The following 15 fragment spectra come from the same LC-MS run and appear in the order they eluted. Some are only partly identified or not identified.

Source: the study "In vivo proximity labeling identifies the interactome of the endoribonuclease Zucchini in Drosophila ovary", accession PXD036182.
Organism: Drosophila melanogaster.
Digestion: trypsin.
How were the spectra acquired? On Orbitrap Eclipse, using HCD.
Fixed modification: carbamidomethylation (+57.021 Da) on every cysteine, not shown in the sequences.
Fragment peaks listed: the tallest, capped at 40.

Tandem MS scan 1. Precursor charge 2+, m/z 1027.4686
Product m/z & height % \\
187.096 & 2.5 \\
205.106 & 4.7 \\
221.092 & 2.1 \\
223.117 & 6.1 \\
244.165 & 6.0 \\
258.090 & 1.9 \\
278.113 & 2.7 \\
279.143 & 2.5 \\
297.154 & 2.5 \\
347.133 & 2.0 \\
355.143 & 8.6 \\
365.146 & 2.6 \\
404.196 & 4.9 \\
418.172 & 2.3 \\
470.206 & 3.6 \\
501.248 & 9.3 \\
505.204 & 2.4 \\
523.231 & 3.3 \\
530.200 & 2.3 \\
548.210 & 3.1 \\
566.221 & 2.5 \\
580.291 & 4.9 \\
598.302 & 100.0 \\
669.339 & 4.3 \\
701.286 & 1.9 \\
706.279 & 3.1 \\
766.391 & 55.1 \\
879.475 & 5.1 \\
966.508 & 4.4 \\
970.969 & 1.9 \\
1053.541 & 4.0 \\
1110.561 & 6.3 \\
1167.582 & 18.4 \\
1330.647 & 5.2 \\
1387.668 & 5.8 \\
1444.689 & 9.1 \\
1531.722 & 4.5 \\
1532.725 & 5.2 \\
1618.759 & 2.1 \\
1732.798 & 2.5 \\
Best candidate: SAYGGSSGGYGGSSIPAPPCPK
Confidence in the match: confident
Alternatives: nothing close
Peak labels: 244.165 -> y2 | 404.196 -> y3 | 501.248 -> y4 | 598.302 -> y5 | 669.339 -> y6 | 766.391 -> y7 | 879.475 -> y8 | 966.508 -> y9 | 1053.541 -> y10 | 1110.561 -> y11 | 1167.582 -> y12 | 1330.647 -> y13 | 1387.668 -> y14 | 1444.689 -> y15 | 1531.722 -> y16 | 1618.759 -> y17 | 1732.798 -> y19 | 418.172 -> b5-H2O | 505.204 -> b6-H2O | 706.279 -> b9-H2O | 221.092 -> int. YG | 258.090 -> int. PC | 278.113 -> int. YGG | 355.143 -> int. PPC | 365.146 -> int. YGGS | 523.231 -> int. PAPPC | 1532.725 -> y16 isotope

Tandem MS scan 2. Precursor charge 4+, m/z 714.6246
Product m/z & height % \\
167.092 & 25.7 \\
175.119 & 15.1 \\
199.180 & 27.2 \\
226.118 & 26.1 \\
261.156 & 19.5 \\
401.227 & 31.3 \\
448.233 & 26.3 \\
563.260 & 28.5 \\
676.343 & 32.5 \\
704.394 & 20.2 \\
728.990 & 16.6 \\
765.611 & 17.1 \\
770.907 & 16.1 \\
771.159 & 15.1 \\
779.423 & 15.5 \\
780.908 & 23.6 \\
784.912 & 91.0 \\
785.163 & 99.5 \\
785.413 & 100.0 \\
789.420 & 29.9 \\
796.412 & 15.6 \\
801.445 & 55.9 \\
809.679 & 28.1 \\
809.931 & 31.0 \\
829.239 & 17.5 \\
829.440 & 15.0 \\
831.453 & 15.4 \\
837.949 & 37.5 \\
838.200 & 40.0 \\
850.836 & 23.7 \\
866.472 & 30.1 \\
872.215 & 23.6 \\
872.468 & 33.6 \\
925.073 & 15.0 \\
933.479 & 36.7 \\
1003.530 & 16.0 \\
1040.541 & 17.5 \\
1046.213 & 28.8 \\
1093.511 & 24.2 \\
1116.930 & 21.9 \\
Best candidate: ILNEKVTTDRTTVYKCGSLIDLCR
Confidence in the match: probable
Alternatives: nothing close
Peak labels: 175.119 -> y1 | 448.233 -> y3 | 563.260 -> y4 | 676.343 -> y5 | 789.420 -> y6 | 933.479 -> y8 | 1093.511 -> y9 | 199.180 -> a2

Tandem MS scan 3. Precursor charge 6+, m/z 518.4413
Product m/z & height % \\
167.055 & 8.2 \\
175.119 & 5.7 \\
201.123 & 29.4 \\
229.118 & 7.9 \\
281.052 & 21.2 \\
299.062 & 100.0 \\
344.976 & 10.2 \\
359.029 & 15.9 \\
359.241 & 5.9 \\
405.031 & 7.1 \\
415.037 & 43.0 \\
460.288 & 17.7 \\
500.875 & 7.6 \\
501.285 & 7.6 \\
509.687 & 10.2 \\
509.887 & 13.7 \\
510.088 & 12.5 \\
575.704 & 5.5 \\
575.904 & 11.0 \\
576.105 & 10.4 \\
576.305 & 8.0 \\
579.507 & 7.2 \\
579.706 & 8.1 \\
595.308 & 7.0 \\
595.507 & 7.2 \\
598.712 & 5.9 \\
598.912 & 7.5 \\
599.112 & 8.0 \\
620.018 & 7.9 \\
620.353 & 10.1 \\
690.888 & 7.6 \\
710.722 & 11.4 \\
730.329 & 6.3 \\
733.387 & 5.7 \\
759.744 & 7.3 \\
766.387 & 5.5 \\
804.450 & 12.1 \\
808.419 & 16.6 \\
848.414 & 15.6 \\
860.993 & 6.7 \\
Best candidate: VNAARDAMFSGQHINITENRAVLHTALR
Confidence in the match: probable
Alternatives: nothing close
Peak labels: 175.119 -> y1 | 359.241 -> y3 | 460.288 -> y4 | 690.888 -> y12^2 | 804.450 -> y14^2 | 860.993 -> y15^2 | 620.018 -> y16^3 | 710.722 -> y19^3 | 759.744 -> y20^3 | 620.353 -> y16^3 isotope

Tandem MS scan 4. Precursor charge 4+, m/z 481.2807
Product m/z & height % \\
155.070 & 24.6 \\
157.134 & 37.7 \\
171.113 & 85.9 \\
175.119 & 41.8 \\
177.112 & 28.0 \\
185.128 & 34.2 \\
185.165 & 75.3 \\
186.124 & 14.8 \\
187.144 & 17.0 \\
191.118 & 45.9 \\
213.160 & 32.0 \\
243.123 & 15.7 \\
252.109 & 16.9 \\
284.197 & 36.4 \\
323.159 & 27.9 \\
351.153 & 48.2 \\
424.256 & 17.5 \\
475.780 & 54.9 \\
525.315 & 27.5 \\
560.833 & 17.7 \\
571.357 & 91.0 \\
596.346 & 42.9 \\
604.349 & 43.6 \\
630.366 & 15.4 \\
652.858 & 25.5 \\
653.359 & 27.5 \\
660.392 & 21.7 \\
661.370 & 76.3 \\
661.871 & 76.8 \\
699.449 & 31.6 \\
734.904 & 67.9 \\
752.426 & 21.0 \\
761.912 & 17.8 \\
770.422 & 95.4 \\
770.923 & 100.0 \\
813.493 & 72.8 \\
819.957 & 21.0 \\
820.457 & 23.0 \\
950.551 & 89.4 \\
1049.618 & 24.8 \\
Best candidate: VALVAFNSAVHNKPSLVR
Confidence in the match: confident
Alternatives: nothing close
Peak labels: 175.119 -> y1 | 571.357 -> y5 | 699.449 -> y6 | 813.493 -> y7 | 950.551 -> y8 | 475.780 -> y8^2 | 1049.618 -> y9 | 525.315 -> y9^2 | 560.833 -> y10^2 | 604.349 -> y11^2 | 661.370 -> y12^2 | 734.904 -> y13^2 | 770.422 -> y14^2 | 819.957 -> y15^2 | 171.113 -> b2 | 284.197 -> b3 | 652.858 -> y12-NH3^2 | 761.912 -> y14-NH3^2 | 157.134 -> int. AL-CO | 185.128 -> int. AL | 185.165 -> int. LV-CO | 213.160 -> int. LV | 252.109 -> int. HN | 653.359 -> y12-NH3^2 isotope | 661.871 -> y12^2 isotope | 770.923 -> y14^2 isotope | 820.457 -> y15^2 isotope

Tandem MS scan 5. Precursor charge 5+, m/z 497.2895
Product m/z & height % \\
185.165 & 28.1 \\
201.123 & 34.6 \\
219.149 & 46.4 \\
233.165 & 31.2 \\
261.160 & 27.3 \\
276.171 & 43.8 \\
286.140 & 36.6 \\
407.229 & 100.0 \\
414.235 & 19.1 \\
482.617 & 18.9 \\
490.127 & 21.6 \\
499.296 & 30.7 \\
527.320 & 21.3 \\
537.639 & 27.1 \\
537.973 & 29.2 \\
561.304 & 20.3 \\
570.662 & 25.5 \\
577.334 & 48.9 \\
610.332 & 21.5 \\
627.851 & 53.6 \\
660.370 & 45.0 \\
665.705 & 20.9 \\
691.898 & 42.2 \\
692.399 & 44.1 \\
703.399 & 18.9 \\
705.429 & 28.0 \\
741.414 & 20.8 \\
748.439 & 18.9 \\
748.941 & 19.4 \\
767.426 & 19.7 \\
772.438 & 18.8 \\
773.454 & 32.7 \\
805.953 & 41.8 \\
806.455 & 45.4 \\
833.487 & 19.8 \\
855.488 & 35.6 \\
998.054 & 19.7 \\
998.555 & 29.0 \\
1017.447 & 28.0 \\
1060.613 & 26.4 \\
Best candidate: VFKIGDIVDIKGHGAVQKGLPYK
Confidence in the match: confident
Alternatives: nothing close
Peak labels: 407.229 -> y3 | 577.334 -> y5 | 705.429 -> y6 | 833.487 -> y7 | 1060.613 -> y10 | 627.851 -> y12^2 | 691.898 -> y13^2 | 748.439 -> y14^2 | 499.296 -> y14^3 | 805.953 -> y15^2 | 537.639 -> y15^3 | 855.488 -> y16^2 | 570.662 -> y16^3 | 998.054 -> y19^2 | 665.705 -> y19^3 | 703.399 -> y20^3 | 660.370 -> b6 | 773.454 -> b7 | 767.426 -> b15-NH3^2 | 219.149 -> a2 | 276.171 -> int. FK | 286.140 -> int. IGD | 414.235 -> int. KIGD | 537.973 -> y15^3 isotope | 692.399 -> y13^2 isotope | 748.941 -> y14^2 isotope | 806.455 -> y15^2 isotope | 998.555 -> y19^2 isotope

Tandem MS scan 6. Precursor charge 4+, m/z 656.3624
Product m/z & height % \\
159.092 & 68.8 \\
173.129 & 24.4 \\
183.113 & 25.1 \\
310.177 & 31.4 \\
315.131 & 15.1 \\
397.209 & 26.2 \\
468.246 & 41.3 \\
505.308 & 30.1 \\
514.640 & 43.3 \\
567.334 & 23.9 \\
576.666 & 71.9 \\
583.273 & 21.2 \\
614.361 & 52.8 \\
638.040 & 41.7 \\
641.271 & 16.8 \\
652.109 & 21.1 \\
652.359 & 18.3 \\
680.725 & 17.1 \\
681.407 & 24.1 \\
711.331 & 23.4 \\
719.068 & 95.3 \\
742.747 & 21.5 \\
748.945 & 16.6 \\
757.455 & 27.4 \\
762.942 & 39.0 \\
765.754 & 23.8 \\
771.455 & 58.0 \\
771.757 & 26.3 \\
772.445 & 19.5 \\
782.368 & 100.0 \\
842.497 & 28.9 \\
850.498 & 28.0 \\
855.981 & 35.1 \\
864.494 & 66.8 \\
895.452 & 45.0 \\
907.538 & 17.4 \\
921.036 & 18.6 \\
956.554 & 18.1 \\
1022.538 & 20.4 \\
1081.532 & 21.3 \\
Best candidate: VGRRLGGLRVLNSYWIAQDASYK
Confidence in the match: probable
Alternatives: nothing close
Peak labels: 310.177 -> y2 | 397.209 -> y3 | 468.246 -> y4 | 583.273 -> y5 | 711.331 -> y6 | 782.368 -> y7 | 895.452 -> y8 | 1081.532 -> y9 | 771.455 -> b14^2 | 514.640 -> b14^3 | 864.494 -> b15^2 | 576.666 -> b15^3 | 921.036 -> b16^2 | 614.361 -> b16^3 | 956.554 -> b17^2 | 638.040 -> b17^3 | 680.725 -> b18^3 | 719.068 -> b19^3 | 742.747 -> b20^3 | 771.757 -> b21^3 | 681.407 -> b13-NH3^2 | 762.942 -> b14-NH3^2 | 855.981 -> b15-NH3^2 | 652.109 -> parent-NH3^4 | 315.131 -> int. AQD | 159.092 -> immonium W | 652.359 -> parent-NH3^4 isotope

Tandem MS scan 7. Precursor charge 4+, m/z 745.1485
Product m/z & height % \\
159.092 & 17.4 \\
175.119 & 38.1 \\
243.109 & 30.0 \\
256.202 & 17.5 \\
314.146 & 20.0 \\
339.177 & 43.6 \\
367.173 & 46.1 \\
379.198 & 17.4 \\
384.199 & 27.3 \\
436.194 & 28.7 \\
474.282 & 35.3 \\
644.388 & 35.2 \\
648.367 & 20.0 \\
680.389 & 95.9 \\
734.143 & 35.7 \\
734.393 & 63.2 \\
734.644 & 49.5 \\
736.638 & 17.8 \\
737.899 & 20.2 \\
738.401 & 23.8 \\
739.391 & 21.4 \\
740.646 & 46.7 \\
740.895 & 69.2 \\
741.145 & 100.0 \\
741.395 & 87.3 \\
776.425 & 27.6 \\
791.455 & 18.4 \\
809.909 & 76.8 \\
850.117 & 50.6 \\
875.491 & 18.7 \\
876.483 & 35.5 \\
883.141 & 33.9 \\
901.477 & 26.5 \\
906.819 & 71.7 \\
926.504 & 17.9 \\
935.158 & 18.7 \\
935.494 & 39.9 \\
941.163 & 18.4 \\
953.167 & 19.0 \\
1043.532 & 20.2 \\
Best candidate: NQAVNYLRMSARVDAVASRVQSALTTR
Confidence in the match: probable
Alternatives: nothing close
Peak labels: 175.119 -> y1 | 648.367 -> y6 | 776.425 -> y7 | 875.491 -> y8 | 680.389 -> y13^2 | 737.899 -> y14^2 | 243.109 -> b2 | 314.146 -> b3 | 809.909 -> b14^2 | 901.477 -> b25^3 | 935.158 -> b26^3 | 1043.532 -> b19-NH3^2 | 740.646 -> parent-H2O^4 | 740.895 -> parent-NH3^4 | 738.401 -> y14^2 isotope | 741.145 -> parent-NH3^4 isotope | 741.395 -> parent-NH3^4 2nd isotope | 935.494 -> b26^3 isotope

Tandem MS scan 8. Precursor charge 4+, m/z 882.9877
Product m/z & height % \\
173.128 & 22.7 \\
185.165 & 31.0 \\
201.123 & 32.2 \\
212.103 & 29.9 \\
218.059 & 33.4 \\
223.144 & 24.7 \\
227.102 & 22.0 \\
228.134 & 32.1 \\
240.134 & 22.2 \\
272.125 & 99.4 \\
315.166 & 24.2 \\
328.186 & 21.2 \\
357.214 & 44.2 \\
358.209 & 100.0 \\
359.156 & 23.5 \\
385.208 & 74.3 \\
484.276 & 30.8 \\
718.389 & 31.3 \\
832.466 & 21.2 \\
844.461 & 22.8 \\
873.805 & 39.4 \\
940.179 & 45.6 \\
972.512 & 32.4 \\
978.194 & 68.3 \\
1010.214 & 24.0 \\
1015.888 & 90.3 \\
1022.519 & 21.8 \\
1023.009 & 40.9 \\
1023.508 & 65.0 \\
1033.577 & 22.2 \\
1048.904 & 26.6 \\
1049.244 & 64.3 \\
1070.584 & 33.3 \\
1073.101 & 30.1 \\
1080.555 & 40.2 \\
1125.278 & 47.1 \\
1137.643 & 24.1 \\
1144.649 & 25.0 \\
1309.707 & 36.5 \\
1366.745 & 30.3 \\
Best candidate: GVDLVLNSLSEEKLQASIRCLGLNGRFLEIGK
Confidence in the match: probable
Alternatives: nothing close
Peak labels: 1033.577 -> y9 | 1073.101 -> y19^2 | 844.461 -> y22^3 | 1309.707 -> y23^2 | 940.179 -> y25^3 | 978.194 -> y26^3 | 1015.888 -> y27^3 | 1048.904 -> y28^3 | 272.125 -> b3 | 385.208 -> b4 | 484.276 -> b5 | 357.214 -> a4 | 315.166 -> int. LNS | 328.186 -> int. VDL | 1049.244 -> y28^3 isotope

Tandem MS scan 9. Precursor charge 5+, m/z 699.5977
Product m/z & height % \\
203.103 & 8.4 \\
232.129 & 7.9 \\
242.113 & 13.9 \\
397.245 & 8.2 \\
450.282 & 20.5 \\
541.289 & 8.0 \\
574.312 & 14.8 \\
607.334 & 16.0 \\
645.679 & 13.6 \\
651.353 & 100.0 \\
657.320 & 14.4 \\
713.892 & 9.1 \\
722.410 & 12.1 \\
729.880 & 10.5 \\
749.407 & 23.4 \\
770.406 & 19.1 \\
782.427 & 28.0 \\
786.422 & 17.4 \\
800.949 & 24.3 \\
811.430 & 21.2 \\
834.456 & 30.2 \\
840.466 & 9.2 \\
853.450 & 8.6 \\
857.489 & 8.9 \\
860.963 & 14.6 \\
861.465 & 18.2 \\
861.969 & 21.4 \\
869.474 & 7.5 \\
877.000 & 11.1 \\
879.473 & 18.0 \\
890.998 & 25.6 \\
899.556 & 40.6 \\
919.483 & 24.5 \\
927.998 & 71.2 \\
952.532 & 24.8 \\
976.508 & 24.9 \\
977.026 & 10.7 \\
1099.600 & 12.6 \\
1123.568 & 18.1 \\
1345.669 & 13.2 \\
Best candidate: YCEPAIRRAVPLALGLISASNPKLNIIDTLSK
Confidence in the match: possible
Alternatives: nothing close
Peak labels: 800.949 -> y15^2 | 857.489 -> y16^2 | 713.892 -> b12^2 | 749.407 -> b13^2 | 834.456 -> b15^2 | 890.998 -> b16^2

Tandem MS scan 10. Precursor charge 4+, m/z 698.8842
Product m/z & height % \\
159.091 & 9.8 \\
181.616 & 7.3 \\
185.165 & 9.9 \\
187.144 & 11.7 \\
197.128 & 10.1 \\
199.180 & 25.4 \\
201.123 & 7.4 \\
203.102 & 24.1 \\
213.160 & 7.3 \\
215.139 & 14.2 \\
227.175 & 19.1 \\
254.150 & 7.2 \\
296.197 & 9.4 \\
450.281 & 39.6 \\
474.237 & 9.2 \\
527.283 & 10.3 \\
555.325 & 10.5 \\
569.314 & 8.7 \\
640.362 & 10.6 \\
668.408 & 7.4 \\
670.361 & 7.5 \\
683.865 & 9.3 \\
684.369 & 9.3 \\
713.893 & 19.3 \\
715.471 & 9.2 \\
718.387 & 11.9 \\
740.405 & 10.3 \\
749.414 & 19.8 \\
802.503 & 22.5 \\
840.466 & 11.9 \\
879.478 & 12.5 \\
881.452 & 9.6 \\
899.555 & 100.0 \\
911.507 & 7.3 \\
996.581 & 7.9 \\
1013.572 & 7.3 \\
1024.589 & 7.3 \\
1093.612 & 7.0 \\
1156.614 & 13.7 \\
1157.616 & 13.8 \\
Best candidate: ILVLISHSQDFLNGVCTNIIHLTGK
Confidence in the match: possible
Alternatives: nothing close
Peak labels: 555.325 -> y5 | 668.408 -> y6 | 996.581 -> y9 | 1156.614 -> y10 | 227.175 -> b2 | 201.123 -> y4-NH3^2 | 199.180 -> a2 | 1157.616 -> y10 isotope

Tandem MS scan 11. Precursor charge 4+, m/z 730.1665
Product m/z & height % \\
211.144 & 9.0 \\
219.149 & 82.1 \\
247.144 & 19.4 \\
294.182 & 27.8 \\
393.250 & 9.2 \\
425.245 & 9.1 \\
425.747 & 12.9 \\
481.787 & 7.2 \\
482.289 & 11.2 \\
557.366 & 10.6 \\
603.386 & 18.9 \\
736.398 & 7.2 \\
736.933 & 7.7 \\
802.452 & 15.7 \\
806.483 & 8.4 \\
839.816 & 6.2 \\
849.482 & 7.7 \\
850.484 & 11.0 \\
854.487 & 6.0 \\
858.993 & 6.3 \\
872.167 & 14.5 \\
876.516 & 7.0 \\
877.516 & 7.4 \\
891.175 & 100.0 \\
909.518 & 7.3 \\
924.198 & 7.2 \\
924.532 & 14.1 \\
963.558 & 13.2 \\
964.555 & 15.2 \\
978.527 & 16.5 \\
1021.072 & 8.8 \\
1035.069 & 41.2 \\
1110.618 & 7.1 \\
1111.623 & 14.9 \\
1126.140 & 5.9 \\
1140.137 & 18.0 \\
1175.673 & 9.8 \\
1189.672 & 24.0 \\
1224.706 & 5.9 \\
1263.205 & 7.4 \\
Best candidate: FVGPFTRPVVTIMTLRNNSALPLVFK
Confidence in the match: probable
Alternatives: nothing close
Peak labels: 294.182 -> y2 | 393.250 -> y3 | 603.386 -> y5 | 736.933 -> y13^2 | 802.452 -> y14^2 | 858.993 -> y15^2 | 909.518 -> y16^2 | 839.816 -> y22^3 | 872.167 -> y23^3 | 891.175 -> y24^3 | 924.198 -> y25^3 | 247.144 -> b2 | 1263.205 -> b23^2 | 850.484 -> y15-NH3^2 | 219.149 -> a2 | 211.144 -> int. LP | 924.532 -> y25^3 isotope

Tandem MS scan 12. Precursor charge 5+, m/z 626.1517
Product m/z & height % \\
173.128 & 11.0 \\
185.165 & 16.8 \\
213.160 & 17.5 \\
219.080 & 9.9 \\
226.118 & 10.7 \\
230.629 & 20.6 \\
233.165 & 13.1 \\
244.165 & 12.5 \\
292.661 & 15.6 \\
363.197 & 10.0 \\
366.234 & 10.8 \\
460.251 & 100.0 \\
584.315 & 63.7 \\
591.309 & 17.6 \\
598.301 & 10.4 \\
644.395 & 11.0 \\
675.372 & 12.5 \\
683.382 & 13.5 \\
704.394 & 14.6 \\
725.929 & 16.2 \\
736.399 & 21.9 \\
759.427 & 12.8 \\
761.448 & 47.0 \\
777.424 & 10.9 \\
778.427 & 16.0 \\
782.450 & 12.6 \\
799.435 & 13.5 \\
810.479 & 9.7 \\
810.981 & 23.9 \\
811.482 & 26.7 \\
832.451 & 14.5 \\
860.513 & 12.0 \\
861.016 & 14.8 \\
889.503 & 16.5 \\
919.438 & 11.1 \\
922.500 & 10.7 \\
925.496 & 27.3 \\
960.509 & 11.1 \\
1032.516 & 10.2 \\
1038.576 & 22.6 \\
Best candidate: VNIDRVLHEFKELALLADKSVYLPSTR
Confidence in the match: possible
Alternatives: nothing close
Peak labels: 363.197 -> y3 | 460.251 -> y4 | 230.629 -> y4^2 | 736.399 -> y6 | 922.500 -> y8 | 675.372 -> y12^2 | 810.479 -> b7 | 889.503 -> b15^2

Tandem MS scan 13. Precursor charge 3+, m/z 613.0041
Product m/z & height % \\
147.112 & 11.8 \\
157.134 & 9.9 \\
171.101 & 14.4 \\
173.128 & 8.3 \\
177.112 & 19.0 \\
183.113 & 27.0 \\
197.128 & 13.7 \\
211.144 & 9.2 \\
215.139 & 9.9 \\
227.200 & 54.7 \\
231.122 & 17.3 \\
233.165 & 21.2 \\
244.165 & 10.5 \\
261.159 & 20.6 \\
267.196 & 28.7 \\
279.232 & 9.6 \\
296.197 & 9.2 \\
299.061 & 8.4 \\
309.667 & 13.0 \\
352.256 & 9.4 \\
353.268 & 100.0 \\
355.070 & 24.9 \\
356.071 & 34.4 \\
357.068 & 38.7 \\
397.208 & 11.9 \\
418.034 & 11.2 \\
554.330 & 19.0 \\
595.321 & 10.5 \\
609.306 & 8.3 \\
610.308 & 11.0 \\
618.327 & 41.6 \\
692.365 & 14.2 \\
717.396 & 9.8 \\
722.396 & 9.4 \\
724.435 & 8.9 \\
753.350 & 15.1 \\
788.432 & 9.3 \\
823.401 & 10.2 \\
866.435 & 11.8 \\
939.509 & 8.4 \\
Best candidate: SSAYVIAMLLAVPLM[Oxidation]NK
Confidence in the match: probable
Alternatives: nothing close
Peak labels: 147.112 -> y1 | 618.327 -> y5 | 309.667 -> y5^2 | 717.396 -> y6 | 788.432 -> y7 | 692.365 -> b7 | 823.401 -> b8 | 554.330 -> y5-CH4SO | 724.435 -> y7-CH4SO

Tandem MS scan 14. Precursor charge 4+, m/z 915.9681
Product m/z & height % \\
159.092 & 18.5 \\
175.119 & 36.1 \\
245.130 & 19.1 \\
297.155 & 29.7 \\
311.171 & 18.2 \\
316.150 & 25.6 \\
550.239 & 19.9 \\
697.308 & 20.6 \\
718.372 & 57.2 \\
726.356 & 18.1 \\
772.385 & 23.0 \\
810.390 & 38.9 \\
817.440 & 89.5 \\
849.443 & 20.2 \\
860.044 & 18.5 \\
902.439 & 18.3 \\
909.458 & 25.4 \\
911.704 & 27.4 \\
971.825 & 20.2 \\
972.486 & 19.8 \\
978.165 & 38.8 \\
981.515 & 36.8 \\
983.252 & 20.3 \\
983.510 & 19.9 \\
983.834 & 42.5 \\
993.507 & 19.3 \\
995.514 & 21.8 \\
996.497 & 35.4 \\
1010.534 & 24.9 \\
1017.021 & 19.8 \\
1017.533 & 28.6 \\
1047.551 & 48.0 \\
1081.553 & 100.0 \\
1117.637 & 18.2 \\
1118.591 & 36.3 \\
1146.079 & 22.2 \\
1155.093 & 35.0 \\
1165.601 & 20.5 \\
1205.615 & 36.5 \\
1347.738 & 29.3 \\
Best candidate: DSLINIAKTSM[Oxidation]SSKIIGADAEFFSAMVVDAAQSVK
Confidence in the match: probable
Alternatives: nothing close
Peak labels: 718.372 -> y7 | 817.440 -> y8 | 1047.551 -> y10 | 1118.591 -> y11 | 1205.615 -> y12 | 902.439 -> y26^3 | 316.150 -> b3 | 981.515 -> b19^2 | 1017.021 -> b20^2 | 1081.553 -> b21^2 | 1155.093 -> b22^2 | 1146.079 -> b22-H2O^2 | 911.704 -> parent-NH3^4

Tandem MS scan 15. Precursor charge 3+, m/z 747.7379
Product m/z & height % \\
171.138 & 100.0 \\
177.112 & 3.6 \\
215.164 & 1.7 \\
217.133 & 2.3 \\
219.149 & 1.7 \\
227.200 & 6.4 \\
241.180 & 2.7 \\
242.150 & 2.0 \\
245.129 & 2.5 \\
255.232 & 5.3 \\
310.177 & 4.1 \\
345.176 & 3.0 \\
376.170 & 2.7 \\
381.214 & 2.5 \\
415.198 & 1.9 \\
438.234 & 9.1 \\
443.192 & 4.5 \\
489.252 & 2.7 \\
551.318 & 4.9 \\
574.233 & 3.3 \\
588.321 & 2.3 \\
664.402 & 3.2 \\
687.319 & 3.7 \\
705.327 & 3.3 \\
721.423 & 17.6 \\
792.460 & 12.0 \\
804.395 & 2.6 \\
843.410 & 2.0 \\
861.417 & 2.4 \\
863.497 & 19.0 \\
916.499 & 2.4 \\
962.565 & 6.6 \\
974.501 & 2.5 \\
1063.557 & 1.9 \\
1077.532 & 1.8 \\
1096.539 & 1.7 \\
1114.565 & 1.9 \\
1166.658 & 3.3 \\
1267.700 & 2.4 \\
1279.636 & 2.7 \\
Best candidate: ESPFMLVGITGFVAAGLIGAYK
Confidence in the match: confident
Alternatives: nothing close
Peak labels: 310.177 -> y2 | 381.214 -> y3 | 438.234 -> y4 | 551.318 -> y5 | 664.402 -> y6 | 721.423 -> y7 | 792.460 -> y8 | 863.497 -> y9 | 962.565 -> y10 | 1166.658 -> y12 | 1267.700 -> y13 | 705.327 -> b6 | 804.395 -> b7 | 861.417 -> b8 | 974.501 -> b9 | 1279.636 -> b12 | 443.192 -> b4-H2O | 574.233 -> b5-H2O | 687.319 -> b6-H2O | 843.410 -> b8-H2O | 1114.565 -> b11-H2O | 217.133 -> int. PF-CO | 242.150 -> int. VAA | 245.129 -> int. PF | 376.170 -> int. PFM | 489.252 -> int. PFML | 588.321 -> int. PFMLV